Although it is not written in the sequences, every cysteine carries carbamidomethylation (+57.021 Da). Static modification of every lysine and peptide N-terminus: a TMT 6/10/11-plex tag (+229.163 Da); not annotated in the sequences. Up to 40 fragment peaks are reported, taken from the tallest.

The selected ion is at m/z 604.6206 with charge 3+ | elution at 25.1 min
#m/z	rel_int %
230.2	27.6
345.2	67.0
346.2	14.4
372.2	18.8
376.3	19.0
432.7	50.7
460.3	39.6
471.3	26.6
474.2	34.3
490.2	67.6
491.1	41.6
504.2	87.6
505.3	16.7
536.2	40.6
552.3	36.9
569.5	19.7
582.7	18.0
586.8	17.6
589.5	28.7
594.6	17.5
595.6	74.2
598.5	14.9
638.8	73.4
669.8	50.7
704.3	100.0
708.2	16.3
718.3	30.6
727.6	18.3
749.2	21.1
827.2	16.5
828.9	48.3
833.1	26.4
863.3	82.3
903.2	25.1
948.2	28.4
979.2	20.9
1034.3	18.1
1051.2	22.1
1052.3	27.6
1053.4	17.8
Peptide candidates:
  EDETEDRGDCK | 0.99
Intensity explained: 39% | Cleavages seen: 8 of 10 | Neutral mass: 1810.840 Da | Residues the ladder does not order: E3-T4, G8-D9
Labelled peaks: 376.3 y1 | 536.2 y2 | 708.2 y4 | 432.7 y5²⁺ | 979.2 y6 | 490.2 y6²⁺ | 669.8 y9²⁺ | 727.6 y10²⁺ | 474.2 b2 | 704.3 b4 | 833.1 b5 | 948.2 b6 | 638.8 b9²⁺ | 598.5 parent-H2O³⁺

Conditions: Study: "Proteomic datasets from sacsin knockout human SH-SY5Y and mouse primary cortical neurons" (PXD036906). The sample material stems from Mus musculus. Digestion protease: trypsin. Fragmentation | CID. Fragment m/z values are accurate only to about 0.5.